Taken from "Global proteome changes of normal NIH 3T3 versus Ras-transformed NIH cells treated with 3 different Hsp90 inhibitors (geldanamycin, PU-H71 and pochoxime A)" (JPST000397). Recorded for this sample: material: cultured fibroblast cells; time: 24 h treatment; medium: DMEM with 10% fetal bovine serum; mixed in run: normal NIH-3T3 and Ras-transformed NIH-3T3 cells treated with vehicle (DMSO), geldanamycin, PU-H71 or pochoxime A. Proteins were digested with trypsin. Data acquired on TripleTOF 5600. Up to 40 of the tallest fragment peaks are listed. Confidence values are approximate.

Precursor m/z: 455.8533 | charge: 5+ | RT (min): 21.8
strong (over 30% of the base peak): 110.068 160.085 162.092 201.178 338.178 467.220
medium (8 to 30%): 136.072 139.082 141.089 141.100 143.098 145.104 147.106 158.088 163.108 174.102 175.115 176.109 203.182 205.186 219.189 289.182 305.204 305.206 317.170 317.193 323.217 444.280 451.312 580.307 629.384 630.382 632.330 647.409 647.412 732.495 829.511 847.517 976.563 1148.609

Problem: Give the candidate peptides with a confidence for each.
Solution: [iTRAQ8plex]-RVSISEGDDK[iTRAQ8plex]IEYR
Confidence: 0.99

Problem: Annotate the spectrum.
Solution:
- imm(Y), 136.072
- y1-NH3, 158.088
- y1, 175.115
- y2, 338.178
- y3, 467.220
- y4, 580.307
- b3-NH3, 630.382
- b9++, 632.330
- b3, 647.412
- b5-H2O, 829.511
- b5, 847.517
- b6, 976.563
- b8, 1148.609

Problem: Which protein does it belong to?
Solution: rRNA 2'-O-methyltransferase fibrillarin (Fbl, P35550), residues 128 to 141.